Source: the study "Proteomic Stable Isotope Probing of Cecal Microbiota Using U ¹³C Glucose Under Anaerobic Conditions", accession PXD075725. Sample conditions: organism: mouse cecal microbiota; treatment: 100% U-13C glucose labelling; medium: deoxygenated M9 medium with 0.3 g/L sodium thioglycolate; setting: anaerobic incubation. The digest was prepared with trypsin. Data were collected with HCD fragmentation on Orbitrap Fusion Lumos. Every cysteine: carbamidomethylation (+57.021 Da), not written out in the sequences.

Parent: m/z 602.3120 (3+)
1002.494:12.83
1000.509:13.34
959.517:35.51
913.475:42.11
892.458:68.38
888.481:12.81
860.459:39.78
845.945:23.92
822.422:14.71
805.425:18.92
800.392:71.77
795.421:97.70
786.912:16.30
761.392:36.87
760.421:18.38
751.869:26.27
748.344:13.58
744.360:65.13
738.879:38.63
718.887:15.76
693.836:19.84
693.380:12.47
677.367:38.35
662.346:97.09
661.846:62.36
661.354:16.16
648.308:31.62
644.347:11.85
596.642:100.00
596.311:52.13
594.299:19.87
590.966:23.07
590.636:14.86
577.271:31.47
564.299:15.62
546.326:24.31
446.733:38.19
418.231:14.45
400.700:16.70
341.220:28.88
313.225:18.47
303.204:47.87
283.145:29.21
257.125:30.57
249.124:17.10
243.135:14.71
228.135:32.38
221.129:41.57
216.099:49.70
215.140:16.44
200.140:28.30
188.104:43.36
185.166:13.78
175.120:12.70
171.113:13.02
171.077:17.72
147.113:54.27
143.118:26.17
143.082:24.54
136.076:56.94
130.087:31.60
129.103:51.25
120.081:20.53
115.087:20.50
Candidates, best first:
#1 NTIDREAISQMKDGVK	0.99
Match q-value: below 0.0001
Precursor neutral mass: 1803.914 Da
Residues the ladder does not order: D4-A7, G14-V15
Marked peaks: 129.10 (y1-H2O); 130.09 (y1-NH3); 147.11 (y1); 188.10 (a2); 215.14 (internal TI); 216.10 (b2); 303.20 (y3); 400.70 (b7++); 418.23 (y4); 446.73 (y8++); 546.33 (y5); 564.30 (y15+++); 596.31 (precursor-H2O+++); 596.64 (precursor-NH3+++); 677.37 (y6); 738.88 (y13++); 751.87 (b13++); 786.91 (y14-NH3++); 795.42 (y14++); 800.39 (b7); 805.43 (y7); 845.95 (y15++); 892.46 (y8); 913.48 (b8); 1000.51 (b9)